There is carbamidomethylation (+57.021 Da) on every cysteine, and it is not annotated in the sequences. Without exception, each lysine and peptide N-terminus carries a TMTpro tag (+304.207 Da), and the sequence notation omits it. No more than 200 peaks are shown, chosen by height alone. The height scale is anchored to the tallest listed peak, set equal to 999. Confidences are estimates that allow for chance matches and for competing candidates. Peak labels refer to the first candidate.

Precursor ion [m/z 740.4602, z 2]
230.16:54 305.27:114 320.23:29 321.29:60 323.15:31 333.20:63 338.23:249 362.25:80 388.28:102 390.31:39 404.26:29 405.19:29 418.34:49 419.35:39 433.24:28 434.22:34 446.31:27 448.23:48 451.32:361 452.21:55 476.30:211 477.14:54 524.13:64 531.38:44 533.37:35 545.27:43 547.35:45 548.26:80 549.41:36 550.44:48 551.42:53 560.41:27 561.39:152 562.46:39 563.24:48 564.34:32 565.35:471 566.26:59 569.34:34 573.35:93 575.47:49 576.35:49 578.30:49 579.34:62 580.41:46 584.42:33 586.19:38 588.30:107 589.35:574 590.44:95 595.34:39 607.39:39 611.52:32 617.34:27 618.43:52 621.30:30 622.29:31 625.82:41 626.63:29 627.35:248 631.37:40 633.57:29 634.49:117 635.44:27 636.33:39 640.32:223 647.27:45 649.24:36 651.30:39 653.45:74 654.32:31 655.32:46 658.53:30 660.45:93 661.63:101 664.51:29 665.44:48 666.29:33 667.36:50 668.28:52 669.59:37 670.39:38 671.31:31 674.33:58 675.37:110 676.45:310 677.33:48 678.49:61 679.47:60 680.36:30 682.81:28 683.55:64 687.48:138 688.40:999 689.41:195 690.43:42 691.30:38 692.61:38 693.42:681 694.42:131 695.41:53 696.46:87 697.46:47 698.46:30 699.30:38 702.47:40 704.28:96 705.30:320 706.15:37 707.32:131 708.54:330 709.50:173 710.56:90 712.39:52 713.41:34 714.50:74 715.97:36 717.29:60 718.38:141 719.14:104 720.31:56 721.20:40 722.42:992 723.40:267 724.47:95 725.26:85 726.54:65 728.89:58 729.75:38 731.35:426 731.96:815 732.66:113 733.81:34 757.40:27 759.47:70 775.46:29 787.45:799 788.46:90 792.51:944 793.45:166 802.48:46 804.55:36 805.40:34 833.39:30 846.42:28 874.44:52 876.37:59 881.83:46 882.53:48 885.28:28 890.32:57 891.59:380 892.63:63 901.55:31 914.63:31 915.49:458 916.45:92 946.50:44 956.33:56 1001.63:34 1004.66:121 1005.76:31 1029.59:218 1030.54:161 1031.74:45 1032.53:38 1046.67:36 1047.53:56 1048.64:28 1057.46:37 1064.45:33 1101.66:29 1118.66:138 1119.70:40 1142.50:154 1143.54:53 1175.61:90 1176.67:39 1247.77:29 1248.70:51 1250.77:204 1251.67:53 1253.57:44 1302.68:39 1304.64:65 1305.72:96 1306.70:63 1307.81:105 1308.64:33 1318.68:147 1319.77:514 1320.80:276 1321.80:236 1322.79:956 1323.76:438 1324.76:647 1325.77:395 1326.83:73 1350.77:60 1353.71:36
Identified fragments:
688.40,b4
792.51,y4
787.45,b5
693.42,y3
589.35,b3
565.35,y2
915.49,b6
731.35,prec-H2O(2+)
891.59,y5
451.32,y1
1029.59,b7
476.30,b2
689.41,b4+i
793.45,y4+i
1030.54,b7+i
561.39,a3
1118.66,y7
694.42,y3+i
1004.66,y6
675.37,y3-H2O
590.44,b3+i
660.45,a4
916.45,b6+i
788.46,b5+i
362.25,b1
892.63,y5+i
566.26,y2+i
452.21,y1+i
477.14,b2+i
448.23,a2
547.35,y2-H2O
1119.70,y7+i
670.39,b4-H2O
1005.76,y6+i
1101.66,y7-NH3
775.46,y4-NH3
Rank 1: GNLVVQNK (confidence 99%)
Modifications: only the fixed ones
Precursor error: -0.5 ppm
Share of listed intensity explained: 36%
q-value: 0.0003
Source protein: Protein timeless homolog (TIMELESS, Q9UNS1)
Organism: Homo sapiens
Precursor neutral mass: 1478.906 Da

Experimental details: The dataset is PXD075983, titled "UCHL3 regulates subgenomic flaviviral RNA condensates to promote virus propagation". In terms of species, the sample is from Homo sapiens. The study asks which host proteins associate with Zika virus subgenomic flaviviral RNA (sfRNA) during infection. HEK293 cells expressing a BoxB-tagged sfRNA or a control RNA motif together with the BASU biotin ligase were infected with Zika virus or mock-infected, and biotinylated proteins were captured on streptavidin and quantified by isobaric-labelled LC-MS/MS. Sample conditions: strain: HEK293; material: streptavidin pulldown of cell lysate; extract: biotinylated proteins (BASU proximity labelling, streptavidin enrichment); mixed conditions: ZIKV sfRNA-BoxB or control RNA motif, Zika virus or mock infection. Proteolysis was carried out with trypsin. Recorded with CID fragmentation (instrument: Q Exactive HF). The fragment scans are low resolution (about ±0.5 m/z).